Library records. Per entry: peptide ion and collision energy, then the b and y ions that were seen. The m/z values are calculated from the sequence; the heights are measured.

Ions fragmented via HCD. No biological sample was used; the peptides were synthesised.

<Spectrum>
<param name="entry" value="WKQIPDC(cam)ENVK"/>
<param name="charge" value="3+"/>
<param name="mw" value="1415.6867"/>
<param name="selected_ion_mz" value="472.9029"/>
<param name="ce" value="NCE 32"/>
<data>
<p mz="147.113" intensity="33" ion="y1"/>
<p mz="222.124" intensity="8" ion="b3^2"/>
<p mz="246.181" intensity="12" ion="y2"/>
<p mz="315.182" intensity="35" ion="b2"/>
<p mz="325.152" intensity="6" ion="y5^2"/>
<p mz="360.224" intensity="25" ion="y3"/>
<p mz="384.706" intensity="3" ion="b6^2"/>
<p mz="431.192" intensity="98" ion="y7^2"/>
<p mz="443.240" intensity="75" ion="b3"/>
<p mz="487.734" intensity="2" ion="y8^2"/>
<p mz="489.267" intensity="26" ion="y4"/>
<p mz="556.324" intensity="28" ion="b4"/>
<p mz="615.811" intensity="12" ion="y10^2"/>
<p mz="649.297" intensity="81" ion="y5"/>
<p mz="764.324" intensity="90" ion="y6"/>
<p mz="768.404" intensity="2" ion="b6"/>
<p mz="861.377" intensity="100" ion="y7"/>
<p mz="974.461" intensity="10" ion="y8"/>
<p mz="1102.520" intensity="2" ion="y9"/>
</data>
</Spectrum>

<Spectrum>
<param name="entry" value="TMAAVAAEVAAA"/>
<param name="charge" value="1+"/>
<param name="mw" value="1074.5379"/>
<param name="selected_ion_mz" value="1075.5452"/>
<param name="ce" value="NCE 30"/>
<data>
<p mz="233.095" intensity="14" ion="b2"/>
<p mz="304.133" intensity="42" ion="b3"/>
<p mz="375.170" intensity="81" ion="b4"/>
<p mz="474.238" intensity="58" ion="b5"/>
<p mz="545.275" intensity="56" ion="b6"/>
<p mz="616.312" intensity="47" ion="b7"/>
<p mz="745.355" intensity="100" ion="b8"/>
<p mz="844.423" intensity="37" ion="b9"/>
</data>
</Spectrum>

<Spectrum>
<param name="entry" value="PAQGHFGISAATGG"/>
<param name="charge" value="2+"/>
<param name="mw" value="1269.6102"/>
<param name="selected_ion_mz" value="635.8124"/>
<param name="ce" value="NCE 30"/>
<data>
<p mz="133.061" intensity="18" ion="y2"/>
<p mz="169.097" intensity="20" ion="b2"/>
<p mz="234.108" intensity="82" ion="y3"/>
<p mz="297.156" intensity="19" ion="b3"/>
<p mz="305.146" intensity="11" ion="y4"/>
<p mz="404.709" intensity="21" ion="b8^2"/>
<p mz="448.225" intensity="56" ion="b9^2"/>
<p mz="483.743" intensity="100" ion="b10^2"/>
<p mz="491.236" intensity="34" ion="b5"/>
<p mz="519.262" intensity="75" ion="b11^2"/>
<p mz="569.786" intensity="34" ion="b12^2"/>
<p mz="598.296" intensity="13" ion="b13^2"/>
<p mz="638.305" intensity="23" ion="b6"/>
<p mz="695.326" intensity="17" ion="b7"/>
<p mz="780.389" intensity="16" ion="y9"/>
<p mz="808.410" intensity="49" ion="b8"/>
<p mz="895.442" intensity="23" ion="b9"/>
<p mz="966.479" intensity="49" ion="b10"/>
<p mz="974.469" intensity="10" ion="y11"/>
<p mz="1037.516" intensity="66" ion="b11"/>
</data>
</Spectrum>

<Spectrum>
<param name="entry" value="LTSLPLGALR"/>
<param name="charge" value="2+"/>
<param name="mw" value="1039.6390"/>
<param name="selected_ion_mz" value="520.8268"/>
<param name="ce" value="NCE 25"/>
<data>
<p mz="215.139" intensity="23" ion="b2"/>
<p mz="302.171" intensity="9" ion="b3"/>
<p mz="313.703" intensity="18" ion="y6^2"/>
<p mz="370.245" intensity="4" ion="y7^2"/>
<p mz="415.255" intensity="6" ion="b4"/>
<p mz="416.262" intensity="5" ion="y4"/>
<p mz="464.285" intensity="2" ion="y9^2"/>
<p mz="529.346" intensity="2" ion="y5"/>
<p mz="626.398" intensity="100" ion="y6"/>
<p mz="739.482" intensity="6" ion="y7"/>
<p mz="826.515" intensity="48" ion="y8"/>
<p mz="927.562" intensity="7" ion="y9"/>
</data>
</Spectrum>